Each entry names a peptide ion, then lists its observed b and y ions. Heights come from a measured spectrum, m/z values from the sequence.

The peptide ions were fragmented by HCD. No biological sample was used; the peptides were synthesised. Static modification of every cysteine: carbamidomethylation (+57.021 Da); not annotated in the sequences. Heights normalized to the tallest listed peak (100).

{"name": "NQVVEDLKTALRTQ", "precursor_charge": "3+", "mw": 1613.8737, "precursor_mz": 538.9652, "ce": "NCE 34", "mz_array": [147.076, 243.109, 248.124, 342.177, 404.225, 409.248, 465.790, 517.309, 523.304, 587.825, 588.346, 637.359, 686.893, 689.394, 817.489, 930.573, 1045.600, 1174.643], "intensity_array": [40, 43, 6, 14, 10, 15, 20, 22, 20, 40, 48, 80, 45, 100, 29, 10, 9, 7], "label": ["y1", "b2", "y2", "b3", "y3", "y7^2", "y8^2", "y4", "y9^2", "y10^2", "y5", "y11^2", "y12^2", "y6", "y7", "y8", "y9", "y10"]}

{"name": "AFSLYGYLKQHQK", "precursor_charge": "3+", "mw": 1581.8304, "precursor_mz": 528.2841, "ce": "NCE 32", "mz_array": [147.113, 219.113, 275.171, 306.145, 391.238, 412.230, 472.769, 501.280, 522.282, 540.289, 582.812, 639.354, 668.384, 682.870, 756.404, 781.468, 944.531, 1001.553, 1164.616], "intensity_array": [5, 24, 7, 6, 2, 9, 4, 20, 7, 8, 58, 20, 13, 100, 9, 10, 4, 14, 9], "label": ["y1", "b2", "y2", "b3", "y6^2", "y3", "y7^2", "y8^2", "b9^2", "y4", "y9^2", "y10^2", "y5", "y11^2", "y12^2", "y6", "y7", "y8", "y9"]}

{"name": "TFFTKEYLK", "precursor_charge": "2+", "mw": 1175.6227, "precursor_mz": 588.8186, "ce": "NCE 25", "mz_array": [147.113, 249.123, 396.192, 423.260, 464.761, 538.295, 552.303, 680.398, 781.445, 917.440, 928.514, 1030.524], "intensity_array": [18, 65, 12, 6, 82, 29, 6, 12, 35, 6, 100, 12], "label": ["y1", "b2", "b3", "y3", "y7^2", "y8^2", "y4", "y5", "y6", "b7", "y7", "b8"]}

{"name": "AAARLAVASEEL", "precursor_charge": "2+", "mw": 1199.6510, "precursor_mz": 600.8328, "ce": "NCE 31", "mz_array": [132.102, 143.081, 261.145, 277.674, 327.208, 362.727, 370.220, 390.187, 406.243, 470.764, 477.219, 483.304, 535.285, 548.256, 554.341, 647.325, 653.409, 724.446, 811.478, 940.521, 987.547, 1058.584, 1069.564], "intensity_array": [32, 4, 20, 1, 6, 9, 6, 5, 7, 4, 4, 6, 3, 4, 30, 2, 80, 84, 45, 100, 2, 3, 37], "label": ["y1", "b2", "y2", "b6^2", "b7^2", "b8^2", "b4", "y3", "b9^2", "b10^2", "y4", "b5", "b11^2", "y5", "b6", "y6", "b7", "b8", "b9", "b10", "y9", "y10", "b11"]}

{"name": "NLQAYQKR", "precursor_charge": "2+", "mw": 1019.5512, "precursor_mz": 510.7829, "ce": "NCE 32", "mz_array": [175.119, 228.134, 303.214, 356.193, 397.219, 427.230, 431.272, 453.761, 594.336, 665.373, 793.432], "intensity_array": [27, 18, 4, 12, 8, 4, 7, 9, 30, 67, 100], "label": ["y1", "b2", "y2", "b3", "y6^2", "b4", "y3", "y7^2", "y4", "y5", "y6"]}

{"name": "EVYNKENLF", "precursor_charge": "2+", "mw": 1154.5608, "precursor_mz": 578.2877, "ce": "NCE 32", "mz_array": [166.086, 229.118, 279.170, 392.182, 650.351, 763.362, 764.394, 877.405, 927.457, 990.489], "intensity_array": [100, 29, 19, 3, 23, 17, 36, 26, 57, 6], "label": ["y1", "b2", "y2", "b3", "y5", "b6", "y6", "b7", "y7", "b8"]}

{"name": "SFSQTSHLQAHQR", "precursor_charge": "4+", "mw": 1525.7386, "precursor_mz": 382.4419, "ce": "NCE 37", "mz_array": [175.119, 220.622, 235.108, 256.140, 297.163, 303.178, 320.170, 376.712, 388.172, 440.236, 445.241, 488.757, 511.274, 539.281, 544.262, 639.332, 752.416, 889.475, 976.507, 1077.555], "intensity_array": [46, 13, 11, 3, 6, 41, 6, 9, 3, 44, 29, 9, 73, 8, 1, 100, 88, 11, 6, 3], "label": ["y1", "y3^2", "b2", "y4^2", "y7^3", "y2", "y5^2", "y6^2", "b7^2", "y3", "y7^2", "y8^2", "y4", "y9^2", "b10^2", "y5", "y6", "y7", "y8", "y9"]}

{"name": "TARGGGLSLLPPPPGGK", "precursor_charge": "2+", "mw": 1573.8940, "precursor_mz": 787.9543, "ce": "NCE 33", "mz_array": [147.113, 204.134, 261.156, 329.193, 358.208, 407.233, 455.261, 463.775, 512.301, 552.314, 560.827, 609.354, 613.342, 649.367, 700.374, 762.451, 813.458, 926.542, 1023.595, 1120.647, 1217.700, 1371.774], "intensity_array": [2, 2, 1, 3, 10, 7, 47, 8, 10, 41, 9, 4, 1, 78, 5, 2, 28, 100, 15, 6, 1, 1], "label": ["y1", "y2", "y3", "b3", "y4", "b9^2", "y5", "b10^2", "b11^2", "y6", "b12^2", "b13^2", "b7", "y7", "b8", "y8", "b9", "b10", "b11", "b12", "b13", "b15"]}

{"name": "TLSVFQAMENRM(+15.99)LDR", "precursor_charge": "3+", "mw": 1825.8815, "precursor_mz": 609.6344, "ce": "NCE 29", "mz_array": [175.119, 215.139, 302.171, 410.708, 540.750, 576.268, 640.298, 713.832, 763.366, 806.882, 863.424], "intensity_array": [6, 17, 4, 2, 2, 5, 8, 31, 13, 100, 3], "label": ["y1", "b2", "b3", "y6^2", "y8^2", "y9^2", "y10^2", "y11^2", "y12^2", "y13^2", "y14^2"]}

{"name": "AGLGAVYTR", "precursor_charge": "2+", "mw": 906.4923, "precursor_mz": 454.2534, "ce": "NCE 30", "mz_array": [129.066, 175.119, 242.150, 276.167, 299.171, 370.208, 390.224, 439.230, 538.298, 609.336, 666.357, 779.441, 836.462], "intensity_array": [4, 7, 8, 3, 5, 3, 2, 23, 28, 21, 100, 6, 7], "label": ["b2", "y1", "b3", "y2", "b4", "b5", "y7^2", "y3", "y4", "y5", "y6", "y7", "y8"]}

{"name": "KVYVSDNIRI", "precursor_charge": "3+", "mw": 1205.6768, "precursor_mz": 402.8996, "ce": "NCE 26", "mz_array": [132.102, 228.171, 288.203, 391.234, 401.287, 460.248, 490.302, 515.330, 630.357, 692.361, 717.389, 806.404], "intensity_array": [34, 9, 91, 91, 65, 13, 75, 100, 65, 31, 47, 9], "label": ["y1", "b2", "y2", "b3", "y3", "b8^2", "b4", "y4", "y5", "b6", "y6", "b7"]}

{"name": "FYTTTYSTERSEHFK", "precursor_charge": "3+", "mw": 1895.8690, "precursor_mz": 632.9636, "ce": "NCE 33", "mz_array": [147.113, 294.181, 311.139, 412.187, 431.240, 560.773, 642.304, 692.828, 743.352, 793.876, 802.355, 803.416, 875.408, 875.889, 1033.506, 1120.538, 1283.601, 1384.649], "intensity_array": [21, 20, 15, 3, 6, 6, 17, 23, 29, 100, 3, 4, 21, 12, 5, 12, 6, 7], "label": ["y1", "y2", "b2", "b3", "y3", "y9^2", "y10^2", "y11^2", "y12^2", "y13^2", "b13^2", "y6", "y14^2", "b14^2", "y8", "y9", "y10", "y11"]}